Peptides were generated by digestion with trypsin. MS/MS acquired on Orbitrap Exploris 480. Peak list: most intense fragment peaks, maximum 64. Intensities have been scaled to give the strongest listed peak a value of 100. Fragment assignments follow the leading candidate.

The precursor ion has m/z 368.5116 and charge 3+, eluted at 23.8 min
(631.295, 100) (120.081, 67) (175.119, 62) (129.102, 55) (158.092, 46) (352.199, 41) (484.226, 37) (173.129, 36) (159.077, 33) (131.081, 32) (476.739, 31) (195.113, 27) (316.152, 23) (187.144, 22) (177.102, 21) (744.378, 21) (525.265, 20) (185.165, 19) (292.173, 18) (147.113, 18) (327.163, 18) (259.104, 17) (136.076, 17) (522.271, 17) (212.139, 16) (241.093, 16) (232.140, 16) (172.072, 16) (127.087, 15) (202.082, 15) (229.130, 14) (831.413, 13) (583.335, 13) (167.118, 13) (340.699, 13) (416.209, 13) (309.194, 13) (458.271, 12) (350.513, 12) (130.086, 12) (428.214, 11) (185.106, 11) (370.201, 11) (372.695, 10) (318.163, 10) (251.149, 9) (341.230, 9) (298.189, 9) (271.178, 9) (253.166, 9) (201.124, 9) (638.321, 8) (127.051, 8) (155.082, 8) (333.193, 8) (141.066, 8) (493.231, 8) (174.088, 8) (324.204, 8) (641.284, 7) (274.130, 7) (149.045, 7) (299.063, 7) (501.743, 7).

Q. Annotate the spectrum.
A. 175.119 -> y1 +R | 232.140 -> y2 +G | 185.106 -> y3^2 +H | 484.226 -> y4 +D | 631.295 -> y5 +F | 316.152 -> y5^2 | 744.378 -> y6 +I | 372.695 -> y6^2 | 831.413 -> y7 +S | 416.209 -> y7^2 | 501.743 -> y9^2 +GN | 159.077 -> b2 +TG | 158.092 -> y1-NH3 | 493.231 -> y9-NH3^2 | 141.066 -> b2-H2O | 131.081 -> a2 | 172.072 -> int GN | 173.129 -> int SI-CO | 174.088 -> int NS-CO | 201.124 -> int SI | 202.082 -> int NS | 241.093 -> int GNS-H2O | 259.104 -> int GNS | 120.081 -> F immonium

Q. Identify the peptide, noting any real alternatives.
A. TGNSIFDHGR
Chance of being right: 0.99